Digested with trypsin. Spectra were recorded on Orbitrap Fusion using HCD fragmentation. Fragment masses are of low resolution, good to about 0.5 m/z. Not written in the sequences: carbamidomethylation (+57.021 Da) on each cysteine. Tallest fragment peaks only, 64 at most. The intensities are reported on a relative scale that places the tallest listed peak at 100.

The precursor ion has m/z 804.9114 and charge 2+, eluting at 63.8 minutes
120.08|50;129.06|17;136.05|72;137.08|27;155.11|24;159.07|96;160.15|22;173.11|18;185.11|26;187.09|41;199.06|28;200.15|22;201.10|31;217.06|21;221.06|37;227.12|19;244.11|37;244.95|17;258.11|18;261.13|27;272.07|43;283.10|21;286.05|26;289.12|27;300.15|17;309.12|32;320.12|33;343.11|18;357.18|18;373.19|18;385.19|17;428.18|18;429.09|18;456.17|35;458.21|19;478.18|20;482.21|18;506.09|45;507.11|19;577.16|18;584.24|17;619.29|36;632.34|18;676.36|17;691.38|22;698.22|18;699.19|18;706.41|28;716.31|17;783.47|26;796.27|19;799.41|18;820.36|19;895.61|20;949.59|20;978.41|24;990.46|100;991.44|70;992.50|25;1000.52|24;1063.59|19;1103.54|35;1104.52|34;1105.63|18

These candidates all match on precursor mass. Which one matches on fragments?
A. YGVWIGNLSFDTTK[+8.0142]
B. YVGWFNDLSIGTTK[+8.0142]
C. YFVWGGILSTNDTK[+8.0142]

YGVWIGNLSFDTTK[+8.0142], candidate A. Matching the b and y ions to the spectrum gives 10 for A, 5 for B and 2 for C.

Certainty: 99%
What each peak is: 990.46 is y9 | 159.07 is imm. W | 991.44 is y9+i | 120.08 is imm. F | 506.09 is b4 | 221.06 is b2 | 619.29 is y5 or b5 | 1103.54 is y10 | 320.12 is b3 | 706.41 is y6 | 155.11 is y1 | 478.18 is a4 | 507.11 is b4+i | 357.18 is y3 | 676.36 is b6